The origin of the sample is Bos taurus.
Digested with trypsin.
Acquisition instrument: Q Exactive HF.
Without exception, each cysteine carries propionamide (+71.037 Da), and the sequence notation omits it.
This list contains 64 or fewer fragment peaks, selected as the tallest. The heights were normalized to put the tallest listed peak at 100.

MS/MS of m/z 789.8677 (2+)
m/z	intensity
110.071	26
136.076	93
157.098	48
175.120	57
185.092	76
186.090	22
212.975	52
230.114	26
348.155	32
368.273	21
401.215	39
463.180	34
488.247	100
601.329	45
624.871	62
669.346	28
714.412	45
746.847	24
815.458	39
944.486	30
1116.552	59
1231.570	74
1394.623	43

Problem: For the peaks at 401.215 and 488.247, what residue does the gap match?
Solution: A gap of 87.032 fits serine (S), residue mass 87.032.

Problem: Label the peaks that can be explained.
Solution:
175.120,y1
401.215,y3
488.247,y4
601.329,y5
714.412,y6
815.458,y7
1116.552,y10
1231.570,y11
1394.623,y12
185.092,b2
348.155,b3
463.180,b4
157.098,a2
136.076,Y immonium

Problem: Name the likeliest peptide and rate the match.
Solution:
  SPYDGDETLLSPER: confident, 99%

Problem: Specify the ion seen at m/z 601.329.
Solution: The ion y5 accounts for m/z 601.329: the last 5 residues (LSPER), charge 1+.

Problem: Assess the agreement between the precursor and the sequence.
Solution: By calculation the m/z is 789.8677, which means an error of -0.1 ppm.